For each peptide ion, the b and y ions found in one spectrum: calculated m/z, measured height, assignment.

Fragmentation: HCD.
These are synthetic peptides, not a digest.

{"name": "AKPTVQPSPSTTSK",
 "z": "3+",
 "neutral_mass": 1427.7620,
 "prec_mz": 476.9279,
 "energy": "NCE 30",
 "mz": [200.1394,249.1577,297.1921,310.6661,313.1870,335.1925,354.1821,361.7134,398.2398,402.7085,405.2294,436.2402,497.3082,523.2722,598.3195,615.3223,620.3250,625.3668,707.3570,804.4098,809.4516,1031.5367],
 "RelativeIntensity": [270,30,20,290,190,60,10,50,90,160,30,110,160,130,30,60,1000,340,90,450,30,10],
 "annotation": ["b2+","b5++","b3+","y6++","b6++","y3+","y7++","b7++","b4+","y8++","b8++","y4+","b5+","y5+","b12++","y12++","y6+","b6+","y7+","y8+","b8+","y10+"]}

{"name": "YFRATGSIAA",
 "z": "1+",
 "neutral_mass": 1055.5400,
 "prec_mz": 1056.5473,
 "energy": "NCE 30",
 "mz": [311.1390,467.2401,538.2772,639.3250,746.4155,783.3784,967.4996],
 "RelativeIntensity": [240,1000,150,140,150,260,450],
 "annotation": ["b2+","b3+","b4+","b5+","y8+","b7+","b9+"]}

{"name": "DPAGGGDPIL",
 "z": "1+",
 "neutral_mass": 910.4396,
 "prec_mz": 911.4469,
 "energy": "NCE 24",
 "mz": [284.1241,341.1456,342.2387,398.1670,455.1885,457.2657,514.2871,570.2155,571.3086,628.3301,667.2682,699.3672,780.3522,796.4199],
 "RelativeIntensity": [60,30,210,50,110,50,10,1000,40,160,60,60,490,30],
 "annotation": ["b3+","b4+","y3+","b5+","b6+","y4+","y5+","b7+","y6+","y7+","b8+","y8+","b9+","y9+"]}

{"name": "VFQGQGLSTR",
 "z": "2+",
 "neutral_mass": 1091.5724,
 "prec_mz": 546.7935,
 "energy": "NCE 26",
 "mz": [175.1190,247.1441,276.1666,331.1850,363.1987,375.2027,423.7250,432.2242,476.2827,497.2592,533.3042,560.2827,661.3628,718.3842,730.3882,846.4428,993.5112],
 "RelativeIntensity": [20,350,40,10,240,160,350,40,60,350,330,30,120,1000,10,850,80],
 "annotation": ["y1+","b2+","y2+","y6++","y3+","b3+","y8++","b4+","y4+","y9++","y5+","b5+","y6+","y7+","b7+","y8+","y9+"]}

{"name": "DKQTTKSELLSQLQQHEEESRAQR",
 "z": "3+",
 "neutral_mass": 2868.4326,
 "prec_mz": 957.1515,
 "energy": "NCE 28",
 "mz": [372.1878,863.4168,1084.5382,1148.5857,1199.1095,1249.6333],
 "RelativeIntensity": [250,250,1000,500,500,250],
 "annotation": ["b3+","y14++","y18++","y19++","y20++","y21++"]}

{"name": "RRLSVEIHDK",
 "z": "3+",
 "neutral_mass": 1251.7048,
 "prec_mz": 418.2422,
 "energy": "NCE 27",
 "mz": [147.1128,157.1084,262.1397,371.2219,399.1987,427.7640,496.2934,512.2827,553.8069,641.3253,741.4366,854.5207],
 "RelativeIntensity": [260,10,310,340,50,270,610,40,1000,30,60,70],
 "annotation": ["y1+","b2++","y2+","b6++","y3+","b7++","b8++","y4+","b9++","y5+","b6+","b7+"]}

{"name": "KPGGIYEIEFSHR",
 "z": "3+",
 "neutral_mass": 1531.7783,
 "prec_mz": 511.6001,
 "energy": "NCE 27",
 "mz": [156.5926,175.1190,200.1086,226.1550,273.6428,312.1779,338.1641,373.1976,394.7061,399.2099,429.7396,453.2820,494.2609,540.7591,546.2783,616.3453,654.3226,675.3209,702.8489,745.3879,788.4050,858.4720,917.4476,987.5146,1080.5109],
 "RelativeIntensity": [50,110,50,50,260,130,130,120,260,420,40,140,60,50,750,180,180,710,1000,800,190,280,100,230,80],
 "annotation": ["y2++","y1+","y3++","b2+","y4++","y2+","y5++","b7++","y6++","y3+","b8++","b5+","b9++","y8++","y4+","b6+","y11++","y5+","y12++","b7+","y6+","b8+","y7+","b9+","y8+"]}

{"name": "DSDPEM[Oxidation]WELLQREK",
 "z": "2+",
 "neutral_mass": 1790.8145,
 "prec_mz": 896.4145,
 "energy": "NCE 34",
 "mz": [147.1128,203.0663,276.1554,318.0932,415.1460,432.2565,544.1885,551.3062,560.3151,624.8239,673.3992,691.2239,737.8716,786.4832,795.3851,838.9011,877.3033,915.5258,1006.3458,1101.6051,1119.4299,1248.6405,1474.7358],
 "RelativeIntensity": [91,78,65,130,104,312,143,39,455,169,545,91,1000,584,52,39,52,520,39,506,13,91,26],
 "annotation": ["y1+","b2+","y2+","b3+","b4+","y3+","b5+","y8++","y4+","y9++","y5+","b6+","y11++","y6+","y12++","y13++","b7+","y7+","b8+","y8+","b9+","y9+","y11+"]}

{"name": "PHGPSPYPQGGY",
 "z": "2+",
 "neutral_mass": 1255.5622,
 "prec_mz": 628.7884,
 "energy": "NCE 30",
 "mz": [182.0812,235.1190,239.1026,287.1426,292.1404,296.1241,368.6743,417.2007,424.1827,476.2252,481.2299,509.7407,521.2354,538.2514,573.2780,684.2988,736.3413,781.3515,833.3940,961.4526,1018.4741,1022.4578,1075.4956],
 "RelativeIntensity": [330,110,150,50,20,120,50,70,60,140,110,100,780,100,30,20,1000,90,40,260,70,20,70],
 "annotation": ["y1+","b2+","y2+","b6++","b3+","y3+","b7++","b8++","y4+","b5+","b9++","b10++","y5+","b11++","b6+","y6+","b7+","y7+","b8+","b9+","b10+","y10+","b11+"]}